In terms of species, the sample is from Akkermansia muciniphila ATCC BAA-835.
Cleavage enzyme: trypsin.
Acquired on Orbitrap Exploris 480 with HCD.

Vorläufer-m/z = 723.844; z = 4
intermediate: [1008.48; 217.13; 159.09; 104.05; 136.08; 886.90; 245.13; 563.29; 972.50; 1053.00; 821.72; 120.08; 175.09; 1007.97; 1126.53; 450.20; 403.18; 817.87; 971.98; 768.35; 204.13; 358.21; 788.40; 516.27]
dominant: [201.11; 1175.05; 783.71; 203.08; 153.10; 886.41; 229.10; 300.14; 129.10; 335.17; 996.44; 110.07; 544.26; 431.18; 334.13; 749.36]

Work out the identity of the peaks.
y2 (204.13), y3 (335.17), y4 (450.20), y5 (563.29), y6 (749.36), y7 (886.41), y12++ (768.35), y13++ (817.87), y16++ (996.44), y17++ (1053.00), y18++ (1126.53), y19++ (1175.05), y19+++ (783.71), b2 (229.10), b3 (300.14), b4 (431.18), b5 (544.26), b7 (788.40), y1-H2O (129.10), a2 (201.11), a4 (403.18), a5 (516.27), internal MA-CO (175.09), internal MA (203.08), internal PF-CO (217.13), internal PF (245.13), internal MAM (334.13), internal LPF (358.21), Imm-M (104.05), Imm-H (110.07), Imm-F (120.08), Imm-Y (136.08), Imm-W (159.09)

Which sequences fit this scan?
PMAMLPFIGYHVGDYWQHWLDMGK
Est. probability: 99%

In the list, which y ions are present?
y2, y3, y4, y5, y6, y7, y12, y13, y16, y17, y18 and y19.

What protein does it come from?
Phosphoenolpyruvate carboxykinase [GTP] (pckG, B2URF0), residues 467 to 490.

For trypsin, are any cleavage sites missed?
Zero.